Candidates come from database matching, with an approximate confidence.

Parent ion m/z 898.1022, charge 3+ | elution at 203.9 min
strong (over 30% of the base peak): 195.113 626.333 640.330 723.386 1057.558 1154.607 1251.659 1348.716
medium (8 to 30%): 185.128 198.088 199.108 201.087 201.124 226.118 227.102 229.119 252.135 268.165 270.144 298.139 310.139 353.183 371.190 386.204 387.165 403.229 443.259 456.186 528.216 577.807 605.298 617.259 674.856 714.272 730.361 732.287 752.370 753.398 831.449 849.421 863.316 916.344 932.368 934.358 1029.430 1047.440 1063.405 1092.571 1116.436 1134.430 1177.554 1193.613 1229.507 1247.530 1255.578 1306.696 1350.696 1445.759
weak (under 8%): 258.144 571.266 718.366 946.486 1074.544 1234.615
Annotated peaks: 403.229 is y3 +QQK, 605.298 is y5 +SD, 718.366 is y6 +L, 831.449 is y7 +L, 1057.558 is y9 +PE, 1154.607 is y10 +P, 577.807 is y10^2, 1251.659 is y11 +P, 626.333 is y11^2, 1348.716 is y12 +P, 674.856 is y12^2, 1445.759 is y13 +P, 723.386 is y13^2, 201.087 is b2 +AE, 298.139 is b3 +P, 571.266 is b6 +TAT, 932.368 is b9 +MDD, 1063.405 is b10 +M, 1134.430 is b11 +A, 1247.530 is b12 +L, 258.144 is y2-17, 386.204 is y3-17, 1234.615 is y11-17, 1116.436 is b11-18, 1229.507 is b12-18, 270.144 is a3, 185.128 is AL internal, 195.113 is PP internal, 199.108 is PT internal, 201.124 is LS internal, 227.102 is EP internal, 371.190 is PTAT internal, 617.259 is PTATMD internal
Possible identities:
* AEPTATMDDMALPPPPPELLSDQQK 99%
Matched intensity: 63% | Cleavages seen: 15 of 24 | Precursor neutral mass: 2691.285 Da | Order not shown by the fragments: A1-E2, T4-T6, M7-D9, P17-E18, S21-D22, Q23-K25

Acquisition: Sample species: Homo sapiens. Conditions of this sample: material: cell line; strain: HEYA8. Proteins were cut into peptides with trypsin. MS/MS fragmentation: HCD.